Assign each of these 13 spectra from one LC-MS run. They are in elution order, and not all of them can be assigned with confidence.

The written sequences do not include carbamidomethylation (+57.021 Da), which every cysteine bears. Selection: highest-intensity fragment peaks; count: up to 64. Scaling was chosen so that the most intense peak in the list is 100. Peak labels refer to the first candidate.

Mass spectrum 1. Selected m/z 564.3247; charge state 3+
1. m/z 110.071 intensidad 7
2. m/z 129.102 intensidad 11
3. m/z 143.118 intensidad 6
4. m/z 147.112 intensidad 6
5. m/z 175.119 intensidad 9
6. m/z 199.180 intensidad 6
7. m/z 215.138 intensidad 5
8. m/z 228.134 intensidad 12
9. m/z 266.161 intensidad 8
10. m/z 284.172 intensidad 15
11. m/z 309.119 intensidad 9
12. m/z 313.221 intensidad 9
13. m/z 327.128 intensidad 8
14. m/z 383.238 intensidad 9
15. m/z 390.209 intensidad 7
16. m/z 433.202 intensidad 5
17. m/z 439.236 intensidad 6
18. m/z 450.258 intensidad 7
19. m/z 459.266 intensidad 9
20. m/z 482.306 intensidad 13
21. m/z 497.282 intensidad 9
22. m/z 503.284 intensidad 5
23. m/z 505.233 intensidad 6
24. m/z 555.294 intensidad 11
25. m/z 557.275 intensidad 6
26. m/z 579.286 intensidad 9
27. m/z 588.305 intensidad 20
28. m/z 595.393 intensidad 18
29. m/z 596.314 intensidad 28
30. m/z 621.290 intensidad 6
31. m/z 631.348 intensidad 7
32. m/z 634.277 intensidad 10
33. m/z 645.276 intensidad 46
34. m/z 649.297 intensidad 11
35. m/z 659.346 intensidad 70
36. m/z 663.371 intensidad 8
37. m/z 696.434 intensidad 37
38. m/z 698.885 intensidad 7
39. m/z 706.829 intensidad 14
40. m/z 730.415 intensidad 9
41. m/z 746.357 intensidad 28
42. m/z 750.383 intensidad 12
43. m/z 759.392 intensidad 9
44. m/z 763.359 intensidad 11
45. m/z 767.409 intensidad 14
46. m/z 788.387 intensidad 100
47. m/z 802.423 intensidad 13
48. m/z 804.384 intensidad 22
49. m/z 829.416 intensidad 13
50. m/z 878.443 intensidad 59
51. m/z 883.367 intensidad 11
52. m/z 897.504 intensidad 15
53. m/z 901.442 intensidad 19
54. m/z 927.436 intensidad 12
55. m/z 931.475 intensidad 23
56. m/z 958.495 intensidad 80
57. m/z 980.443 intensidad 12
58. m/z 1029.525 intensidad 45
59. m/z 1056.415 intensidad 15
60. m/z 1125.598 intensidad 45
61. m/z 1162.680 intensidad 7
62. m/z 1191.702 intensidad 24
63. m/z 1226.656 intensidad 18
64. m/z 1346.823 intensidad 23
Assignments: 147.112 y1, 284.172 y2, 383.238 y3, 482.306 y4, 595.393 y5, 696.434 y6, 1346.823 y12, 129.102 y1-H2O, 266.161 y2-H2O, 327.128 b3-H2O, 596.314 b5-H2O, 750.383 b7-H2O, 878.443 b8-H2O, 439.236 RPGQ internal, 110.071 H immonium
Suggested sequence: ESQLRPGQVTIVVHK
Posterior probability: 99%
Close rivals: -
Formula: C74H127N23O22

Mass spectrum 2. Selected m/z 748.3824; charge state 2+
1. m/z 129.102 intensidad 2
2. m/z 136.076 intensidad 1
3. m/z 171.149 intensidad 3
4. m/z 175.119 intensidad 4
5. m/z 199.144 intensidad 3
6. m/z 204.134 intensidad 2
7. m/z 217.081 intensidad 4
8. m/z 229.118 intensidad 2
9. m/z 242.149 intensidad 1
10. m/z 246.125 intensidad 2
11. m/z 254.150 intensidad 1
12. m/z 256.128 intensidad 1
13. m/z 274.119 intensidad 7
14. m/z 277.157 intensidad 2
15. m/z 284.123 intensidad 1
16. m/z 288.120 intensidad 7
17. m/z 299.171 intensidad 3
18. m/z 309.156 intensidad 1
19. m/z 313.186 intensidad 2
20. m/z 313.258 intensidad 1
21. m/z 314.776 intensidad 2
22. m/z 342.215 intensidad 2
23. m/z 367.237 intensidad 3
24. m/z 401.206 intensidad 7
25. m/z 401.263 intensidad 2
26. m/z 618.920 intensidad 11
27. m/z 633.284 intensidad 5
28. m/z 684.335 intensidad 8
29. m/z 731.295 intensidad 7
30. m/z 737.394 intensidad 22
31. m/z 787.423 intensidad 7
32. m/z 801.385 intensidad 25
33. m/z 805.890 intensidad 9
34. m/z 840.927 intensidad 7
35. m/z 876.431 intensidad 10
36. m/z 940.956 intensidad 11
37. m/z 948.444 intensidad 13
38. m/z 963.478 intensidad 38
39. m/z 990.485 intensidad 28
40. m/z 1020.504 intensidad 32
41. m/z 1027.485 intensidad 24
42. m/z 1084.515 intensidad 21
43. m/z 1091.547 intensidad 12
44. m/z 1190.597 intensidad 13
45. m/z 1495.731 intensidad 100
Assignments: 175.119 y1, 801.385 y7, 1027.485 y9, 1084.515 y10, 242.149 b3, 299.171 b4, 737.394 y7-CH4SO, 1020.504 y10-CH4SO
Suggested sequence: AAVGLGPEPGM[+15.9949]VPER
Posterior probability: 90%
Close rivals: -
Formula: C64H106N18O21S

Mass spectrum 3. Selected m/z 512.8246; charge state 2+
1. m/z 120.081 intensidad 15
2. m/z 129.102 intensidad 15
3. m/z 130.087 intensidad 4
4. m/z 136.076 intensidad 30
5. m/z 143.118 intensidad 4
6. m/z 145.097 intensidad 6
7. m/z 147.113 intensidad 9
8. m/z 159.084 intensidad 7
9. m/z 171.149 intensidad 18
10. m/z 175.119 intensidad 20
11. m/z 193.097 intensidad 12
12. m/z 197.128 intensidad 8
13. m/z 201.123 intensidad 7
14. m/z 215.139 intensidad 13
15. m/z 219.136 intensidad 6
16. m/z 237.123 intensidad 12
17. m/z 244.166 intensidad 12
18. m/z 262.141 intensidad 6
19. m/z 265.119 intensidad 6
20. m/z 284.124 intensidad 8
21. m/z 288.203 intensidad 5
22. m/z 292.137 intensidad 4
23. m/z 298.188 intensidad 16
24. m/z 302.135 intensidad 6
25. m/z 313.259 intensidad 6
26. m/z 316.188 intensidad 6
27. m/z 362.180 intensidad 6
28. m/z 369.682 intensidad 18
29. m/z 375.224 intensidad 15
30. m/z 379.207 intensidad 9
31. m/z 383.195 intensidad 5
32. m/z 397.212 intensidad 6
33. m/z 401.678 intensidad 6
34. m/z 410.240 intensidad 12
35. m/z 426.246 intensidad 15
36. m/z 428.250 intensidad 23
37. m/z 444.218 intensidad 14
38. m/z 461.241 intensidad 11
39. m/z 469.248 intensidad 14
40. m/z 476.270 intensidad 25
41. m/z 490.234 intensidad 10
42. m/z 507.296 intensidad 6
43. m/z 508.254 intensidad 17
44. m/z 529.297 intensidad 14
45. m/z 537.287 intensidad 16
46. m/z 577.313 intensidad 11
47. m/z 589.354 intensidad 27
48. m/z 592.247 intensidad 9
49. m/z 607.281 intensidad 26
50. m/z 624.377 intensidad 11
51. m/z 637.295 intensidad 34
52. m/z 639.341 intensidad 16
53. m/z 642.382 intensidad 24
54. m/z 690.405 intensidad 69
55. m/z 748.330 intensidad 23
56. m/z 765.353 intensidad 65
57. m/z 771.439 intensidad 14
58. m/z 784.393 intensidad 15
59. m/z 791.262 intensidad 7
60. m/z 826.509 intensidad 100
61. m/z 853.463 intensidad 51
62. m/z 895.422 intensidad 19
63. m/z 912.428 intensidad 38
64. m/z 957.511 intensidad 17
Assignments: 147.113 y1, 244.166 y2, 428.250 y4, 529.297 y5, 642.382 y6, 826.509 y8, 129.102 y1-H2O, 130.087 y1-NH3, 410.240 y4-H2O, 624.377 y6-H2O, 171.149 a2, 383.195 TPSP internal
Suggested sequence: VVAILTPSPK
Posterior probability: 99%
Close rivals: -
Formula: C48H85N11O13
Another precursor seems to contribute: IFQEEFGR [z=2] - 175.119 y1, 379.207 y3, 508.254 y4, 637.295 y5, 765.353 y6

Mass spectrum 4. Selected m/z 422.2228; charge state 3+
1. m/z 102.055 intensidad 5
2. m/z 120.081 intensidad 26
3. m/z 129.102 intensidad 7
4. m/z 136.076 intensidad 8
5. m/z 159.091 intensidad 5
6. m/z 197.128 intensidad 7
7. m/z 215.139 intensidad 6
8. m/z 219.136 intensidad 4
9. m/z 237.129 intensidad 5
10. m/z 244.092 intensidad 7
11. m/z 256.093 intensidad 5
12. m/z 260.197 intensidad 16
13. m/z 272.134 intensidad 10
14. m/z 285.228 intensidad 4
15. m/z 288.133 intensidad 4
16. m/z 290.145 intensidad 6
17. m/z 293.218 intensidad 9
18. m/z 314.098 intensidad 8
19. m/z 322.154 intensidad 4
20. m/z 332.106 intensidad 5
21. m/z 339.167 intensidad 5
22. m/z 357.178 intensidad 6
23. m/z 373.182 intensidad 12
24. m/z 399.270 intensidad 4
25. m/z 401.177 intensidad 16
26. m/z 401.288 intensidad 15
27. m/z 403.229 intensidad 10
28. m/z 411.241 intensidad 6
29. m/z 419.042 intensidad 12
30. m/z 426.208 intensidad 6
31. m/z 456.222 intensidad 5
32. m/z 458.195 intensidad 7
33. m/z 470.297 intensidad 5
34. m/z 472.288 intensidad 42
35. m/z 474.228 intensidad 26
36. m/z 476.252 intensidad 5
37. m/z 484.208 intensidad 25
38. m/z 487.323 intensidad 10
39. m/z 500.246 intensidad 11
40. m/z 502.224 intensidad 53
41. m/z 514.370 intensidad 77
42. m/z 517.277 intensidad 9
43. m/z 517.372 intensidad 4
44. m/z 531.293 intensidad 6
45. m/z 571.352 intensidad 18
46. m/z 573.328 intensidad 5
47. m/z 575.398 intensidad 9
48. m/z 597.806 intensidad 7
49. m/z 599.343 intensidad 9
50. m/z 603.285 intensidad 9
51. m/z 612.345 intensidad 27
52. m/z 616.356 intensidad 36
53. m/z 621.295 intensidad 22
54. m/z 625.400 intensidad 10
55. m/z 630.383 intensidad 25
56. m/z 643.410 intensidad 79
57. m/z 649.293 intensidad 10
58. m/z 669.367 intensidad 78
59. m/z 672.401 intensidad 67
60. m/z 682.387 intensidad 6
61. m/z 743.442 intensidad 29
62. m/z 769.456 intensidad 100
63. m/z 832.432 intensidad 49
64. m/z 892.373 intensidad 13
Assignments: 260.197 y2, 487.323 y4, 272.134 b2, 401.177 b3, 502.224 b4, 649.293 b5, 892.373 b7, 129.102 y1-H2O, 470.297 y4-NH3, 599.343 y5-NH3, 373.182 a3, 474.228 a4, 621.295 a5, 339.167 ENI-H2O internal, 357.178 ENI internal, 102.055 E immonium, 120.081 F immonium
Suggested sequence: RDETFENIIK
Posterior probability: 99%
Close rivals: -
Formula: C55H89N15O19

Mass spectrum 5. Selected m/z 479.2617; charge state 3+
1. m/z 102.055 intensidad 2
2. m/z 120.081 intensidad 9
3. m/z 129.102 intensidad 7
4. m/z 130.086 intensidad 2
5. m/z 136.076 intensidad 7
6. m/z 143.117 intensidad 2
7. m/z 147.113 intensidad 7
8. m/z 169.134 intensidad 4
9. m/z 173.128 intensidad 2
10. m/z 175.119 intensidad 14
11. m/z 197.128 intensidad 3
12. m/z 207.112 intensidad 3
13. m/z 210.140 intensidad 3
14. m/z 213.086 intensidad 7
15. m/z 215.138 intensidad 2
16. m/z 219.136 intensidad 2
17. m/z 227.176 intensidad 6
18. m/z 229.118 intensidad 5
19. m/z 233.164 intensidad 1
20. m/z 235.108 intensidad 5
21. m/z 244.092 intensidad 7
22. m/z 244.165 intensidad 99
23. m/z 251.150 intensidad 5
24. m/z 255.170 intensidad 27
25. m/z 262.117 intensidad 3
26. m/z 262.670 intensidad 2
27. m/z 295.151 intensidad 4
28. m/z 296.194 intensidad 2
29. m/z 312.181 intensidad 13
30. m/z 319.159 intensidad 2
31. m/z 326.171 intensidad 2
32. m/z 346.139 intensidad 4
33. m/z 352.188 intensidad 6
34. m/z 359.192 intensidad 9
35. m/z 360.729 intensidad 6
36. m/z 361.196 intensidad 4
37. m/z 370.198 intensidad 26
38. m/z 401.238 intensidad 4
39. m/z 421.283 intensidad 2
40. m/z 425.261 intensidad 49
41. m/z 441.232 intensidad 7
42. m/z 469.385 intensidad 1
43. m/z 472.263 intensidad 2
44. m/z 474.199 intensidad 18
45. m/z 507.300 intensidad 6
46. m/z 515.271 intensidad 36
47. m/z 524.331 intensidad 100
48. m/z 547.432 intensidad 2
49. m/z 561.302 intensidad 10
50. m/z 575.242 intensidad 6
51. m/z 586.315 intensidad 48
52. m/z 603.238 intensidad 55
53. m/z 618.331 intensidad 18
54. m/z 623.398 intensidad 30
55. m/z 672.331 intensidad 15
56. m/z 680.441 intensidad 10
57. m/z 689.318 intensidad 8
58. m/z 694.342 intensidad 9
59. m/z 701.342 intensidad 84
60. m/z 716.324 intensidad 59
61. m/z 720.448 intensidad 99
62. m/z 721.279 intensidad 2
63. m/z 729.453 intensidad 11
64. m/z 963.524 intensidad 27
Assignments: 175.119 y1, 312.181 y2, 425.261 y3, 524.331 y4, 262.670 y4^2, 623.398 y5, 720.448 y6, 360.729 y6^2, 326.171 b3, 716.324 b6, 295.151 y2-NH3, 507.300 y4-NH3, 169.134 PV-CO internal, 197.128 PV internal, 213.086 PD internal, 244.092 NE internal, 251.150 LH internal, 262.117 FN internal, 296.194 PVV internal, 474.199 PDFN internal, 603.238 PDFNE internal, 102.055 E immonium, 120.081 F immonium
Suggested sequence: LPDFNEPVVLHR
Posterior probability: 99%
Close rivals: -
Formula: C66H102N18O18

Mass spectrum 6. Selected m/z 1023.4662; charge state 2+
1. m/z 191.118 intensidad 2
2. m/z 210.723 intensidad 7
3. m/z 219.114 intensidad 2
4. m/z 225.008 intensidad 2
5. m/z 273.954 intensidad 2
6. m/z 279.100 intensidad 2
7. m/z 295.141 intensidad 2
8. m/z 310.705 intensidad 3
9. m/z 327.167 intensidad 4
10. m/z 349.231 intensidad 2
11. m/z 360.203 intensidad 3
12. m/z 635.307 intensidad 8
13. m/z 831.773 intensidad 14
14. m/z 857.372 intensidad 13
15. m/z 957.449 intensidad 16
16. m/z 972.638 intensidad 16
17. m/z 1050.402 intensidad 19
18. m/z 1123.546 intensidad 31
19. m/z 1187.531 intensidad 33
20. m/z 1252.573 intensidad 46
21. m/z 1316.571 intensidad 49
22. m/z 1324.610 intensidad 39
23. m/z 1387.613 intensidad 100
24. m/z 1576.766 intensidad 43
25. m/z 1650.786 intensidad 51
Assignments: 360.203 y3, 957.449 y8, 1187.531 y10, 1316.571 y11, 1387.613 y12, 219.114 b2, 1123.546 y10-CH4SO, 1252.573 y11-CH4SO, 191.118 a2, 327.167 PTQ internal
Suggested sequence: AFNPTQAEETYSM[+15.9949]VTANR
Posterior probability: 90%
Close rivals: -
Formula: C86H132N24O32S

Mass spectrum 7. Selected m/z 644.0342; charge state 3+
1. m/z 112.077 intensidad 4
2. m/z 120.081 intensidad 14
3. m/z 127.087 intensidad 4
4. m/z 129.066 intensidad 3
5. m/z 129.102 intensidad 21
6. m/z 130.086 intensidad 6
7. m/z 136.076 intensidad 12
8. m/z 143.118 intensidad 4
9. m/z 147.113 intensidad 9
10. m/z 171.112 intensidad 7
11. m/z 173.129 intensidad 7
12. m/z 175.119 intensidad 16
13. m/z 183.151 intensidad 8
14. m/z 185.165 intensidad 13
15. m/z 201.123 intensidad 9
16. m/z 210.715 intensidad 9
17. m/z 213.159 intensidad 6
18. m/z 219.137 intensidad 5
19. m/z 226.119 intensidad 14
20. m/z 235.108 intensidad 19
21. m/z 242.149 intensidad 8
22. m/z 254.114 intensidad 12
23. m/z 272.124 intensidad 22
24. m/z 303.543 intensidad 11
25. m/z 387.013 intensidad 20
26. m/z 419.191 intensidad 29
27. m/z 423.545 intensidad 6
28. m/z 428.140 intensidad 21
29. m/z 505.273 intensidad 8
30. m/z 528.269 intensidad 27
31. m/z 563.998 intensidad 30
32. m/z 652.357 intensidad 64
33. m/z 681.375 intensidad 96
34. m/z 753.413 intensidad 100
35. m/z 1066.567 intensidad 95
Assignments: 175.119 y1, 681.375 y7, 1066.567 y12, 213.159 b2, 652.357 b7, 185.165 a2, 242.149 VAA internal, 254.114 PSS-H2O internal, 272.124 PSS internal
Suggested sequence: IVPAPSSLVAATAAGAAGLHR
Posterior probability: 90%
Close rivals: -
Formula: C85H144N26O25

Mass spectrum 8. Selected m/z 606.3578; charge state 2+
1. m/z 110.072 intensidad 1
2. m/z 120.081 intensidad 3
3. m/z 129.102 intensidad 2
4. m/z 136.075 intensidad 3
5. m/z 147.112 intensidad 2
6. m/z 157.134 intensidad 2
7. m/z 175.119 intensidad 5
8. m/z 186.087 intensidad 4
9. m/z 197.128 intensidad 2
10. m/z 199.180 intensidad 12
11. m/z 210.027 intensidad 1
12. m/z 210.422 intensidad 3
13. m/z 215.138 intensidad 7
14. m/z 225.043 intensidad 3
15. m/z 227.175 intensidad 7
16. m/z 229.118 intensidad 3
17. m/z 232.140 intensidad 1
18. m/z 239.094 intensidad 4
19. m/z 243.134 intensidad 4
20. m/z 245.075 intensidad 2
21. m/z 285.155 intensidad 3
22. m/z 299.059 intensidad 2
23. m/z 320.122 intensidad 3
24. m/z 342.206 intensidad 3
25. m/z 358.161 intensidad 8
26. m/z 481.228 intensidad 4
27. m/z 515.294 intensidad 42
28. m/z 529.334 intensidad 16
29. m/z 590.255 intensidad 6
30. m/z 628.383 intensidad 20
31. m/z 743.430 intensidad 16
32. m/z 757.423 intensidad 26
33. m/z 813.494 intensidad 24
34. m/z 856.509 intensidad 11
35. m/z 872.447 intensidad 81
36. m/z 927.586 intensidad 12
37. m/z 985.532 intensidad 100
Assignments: 175.119 y1, 232.140 y2, 515.294 y5, 628.383 y6, 757.423 y7, 872.447 y8, 985.532 y9, 227.175 b2, 199.180 a2, 215.138 EL-CO internal, 229.118 ID internal, 243.134 EL internal, 245.075 DE internal, 358.161 IDE internal
Suggested sequence: LLIDELPSVGR
Posterior probability: 90%
Close rivals: -
Formula: C54H94N14O17

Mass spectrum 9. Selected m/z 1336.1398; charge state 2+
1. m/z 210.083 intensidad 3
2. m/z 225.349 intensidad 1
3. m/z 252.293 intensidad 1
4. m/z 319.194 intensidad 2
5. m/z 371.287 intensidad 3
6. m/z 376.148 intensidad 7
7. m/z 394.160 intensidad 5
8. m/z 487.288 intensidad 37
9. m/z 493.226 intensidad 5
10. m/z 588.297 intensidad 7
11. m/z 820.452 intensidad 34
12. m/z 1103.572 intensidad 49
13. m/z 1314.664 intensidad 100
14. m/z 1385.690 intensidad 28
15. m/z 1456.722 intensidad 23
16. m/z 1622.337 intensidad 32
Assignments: 319.194 y3, 487.288 y5, 820.452 y8, 1103.572 y11, 1314.664 y13, 1385.690 y14, 1456.722 y15, 394.160 b3, 493.226 b4, 376.148 b3-H2O, 588.297 b5-H2O
Suggested sequence: ETYVLYQCGTAAPNPADYGLPAATK
Posterior probability: 90%
Close rivals: -
Formula: C119H179N29O39S

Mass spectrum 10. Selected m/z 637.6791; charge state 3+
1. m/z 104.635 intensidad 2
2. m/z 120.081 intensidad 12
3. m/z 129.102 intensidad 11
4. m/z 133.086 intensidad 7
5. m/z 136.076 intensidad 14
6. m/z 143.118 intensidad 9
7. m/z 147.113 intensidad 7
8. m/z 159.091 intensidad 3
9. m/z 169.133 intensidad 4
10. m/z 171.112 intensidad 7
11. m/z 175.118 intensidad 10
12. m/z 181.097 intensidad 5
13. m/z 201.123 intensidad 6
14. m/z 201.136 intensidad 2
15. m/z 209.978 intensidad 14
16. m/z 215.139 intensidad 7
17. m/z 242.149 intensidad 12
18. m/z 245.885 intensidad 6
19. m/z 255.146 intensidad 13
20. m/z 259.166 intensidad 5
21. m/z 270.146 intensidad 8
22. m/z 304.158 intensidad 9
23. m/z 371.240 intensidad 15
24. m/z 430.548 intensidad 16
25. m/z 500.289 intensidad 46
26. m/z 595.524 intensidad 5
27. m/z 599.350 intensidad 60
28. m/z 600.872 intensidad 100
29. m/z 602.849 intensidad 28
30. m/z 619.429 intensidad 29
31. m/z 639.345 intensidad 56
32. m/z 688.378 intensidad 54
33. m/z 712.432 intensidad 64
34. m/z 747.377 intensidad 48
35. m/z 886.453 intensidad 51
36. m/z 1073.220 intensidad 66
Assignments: 175.118 y1, 371.240 y3, 500.289 y4, 599.350 y5, 712.432 y6, 171.112 b2, 242.149 b3, 255.146 y2-NH3, 143.118 a2
Suggested sequence: GLAASSDIANDALIVEVPR
Posterior probability: 90%
Close rivals: -
Formula: C82H139N23O29

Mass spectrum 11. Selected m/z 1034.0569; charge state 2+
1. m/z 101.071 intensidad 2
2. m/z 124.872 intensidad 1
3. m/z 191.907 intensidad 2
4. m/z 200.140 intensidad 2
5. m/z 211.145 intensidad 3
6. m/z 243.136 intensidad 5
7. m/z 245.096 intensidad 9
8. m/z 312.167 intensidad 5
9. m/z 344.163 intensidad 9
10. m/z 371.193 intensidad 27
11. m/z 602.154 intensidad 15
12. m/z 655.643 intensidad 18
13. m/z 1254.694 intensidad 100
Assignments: 1254.694 y12, 243.136 b2, 371.193 b3, 211.145 PL internal, 245.096 PM[+15.9949] internal, 344.163 VPM[+15.9949] internal, 101.071 Q immonium
Suggested sequence: IEQVPM[+15.9949]VPLVLDDAVEGVK
Posterior probability: 60%
Close rivals: anything else (prob. 40%)

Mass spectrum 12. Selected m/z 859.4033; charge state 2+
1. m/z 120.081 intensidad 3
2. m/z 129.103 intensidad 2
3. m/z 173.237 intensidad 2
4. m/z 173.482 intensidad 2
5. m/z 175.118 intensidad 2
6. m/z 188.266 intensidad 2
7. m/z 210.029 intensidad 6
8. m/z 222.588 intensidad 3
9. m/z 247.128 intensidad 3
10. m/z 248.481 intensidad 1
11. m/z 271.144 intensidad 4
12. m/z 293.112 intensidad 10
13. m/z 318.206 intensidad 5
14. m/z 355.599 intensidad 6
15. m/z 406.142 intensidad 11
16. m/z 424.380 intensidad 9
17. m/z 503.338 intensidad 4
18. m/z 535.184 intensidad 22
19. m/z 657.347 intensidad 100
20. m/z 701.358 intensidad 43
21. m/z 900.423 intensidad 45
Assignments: 175.118 y1, 657.347 y5, 900.423 y8, 406.142 b3, 535.184 b4, 293.112 YE internal
Suggested sequence: [-17.0265]-QMYELAVAGDPWAQR
Posterior probability: 90%
Close rivals: -
Formula: C77H112N20O23S

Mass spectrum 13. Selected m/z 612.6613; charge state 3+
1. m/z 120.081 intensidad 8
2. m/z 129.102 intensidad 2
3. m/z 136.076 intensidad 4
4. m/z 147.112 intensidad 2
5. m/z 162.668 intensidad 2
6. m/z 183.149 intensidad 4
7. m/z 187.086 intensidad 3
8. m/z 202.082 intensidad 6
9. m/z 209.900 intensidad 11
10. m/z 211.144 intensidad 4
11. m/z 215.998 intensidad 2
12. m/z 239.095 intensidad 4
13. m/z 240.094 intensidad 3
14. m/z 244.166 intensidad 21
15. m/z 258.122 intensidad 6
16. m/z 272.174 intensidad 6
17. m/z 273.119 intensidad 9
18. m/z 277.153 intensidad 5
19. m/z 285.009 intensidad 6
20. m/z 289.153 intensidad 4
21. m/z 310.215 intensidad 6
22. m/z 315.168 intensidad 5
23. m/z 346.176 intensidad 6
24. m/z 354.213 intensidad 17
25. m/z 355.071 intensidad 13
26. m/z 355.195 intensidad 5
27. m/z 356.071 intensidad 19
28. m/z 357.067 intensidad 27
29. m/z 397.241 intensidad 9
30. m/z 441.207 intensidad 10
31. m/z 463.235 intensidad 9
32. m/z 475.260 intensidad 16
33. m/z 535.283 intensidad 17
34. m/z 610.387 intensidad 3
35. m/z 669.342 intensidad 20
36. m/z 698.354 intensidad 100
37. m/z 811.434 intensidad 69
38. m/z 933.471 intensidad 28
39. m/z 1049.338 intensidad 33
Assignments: 147.112 y1, 244.166 y2, 535.283 y4, 698.354 y5, 811.434 y6, 202.082 b2, 273.119 b3, 129.102 y1-H2O, 354.213 y3-H2O, 355.195 y3-NH3, 441.207 b5-H2O, 183.149 PL-CO internal, 211.144 PL internal, 258.122 AW internal, 277.153 IY internal, 310.215 PLV internal, 397.241 VSPL internal, 463.235 WIY internal, 136.076 Y immonium
Suggested sequence: NSAVSPLVAWIYYQPK
Posterior probability: 90%
Close rivals: -
Formula: C88H130N20O23

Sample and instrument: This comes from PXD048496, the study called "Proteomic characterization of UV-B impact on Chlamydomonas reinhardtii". Material from Chlamydomonas reinhardtii was analysed. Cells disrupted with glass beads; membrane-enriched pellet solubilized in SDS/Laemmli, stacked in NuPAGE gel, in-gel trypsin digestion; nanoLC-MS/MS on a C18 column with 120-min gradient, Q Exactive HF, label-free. Sample details: material: cells, membrane-enriched pellet; treatment: control (UV-B blocked); time: 16 h; medium: High Salt Medium. Protein digestion was performed with trypsin. The spectra were recorded on Q Exactive HF.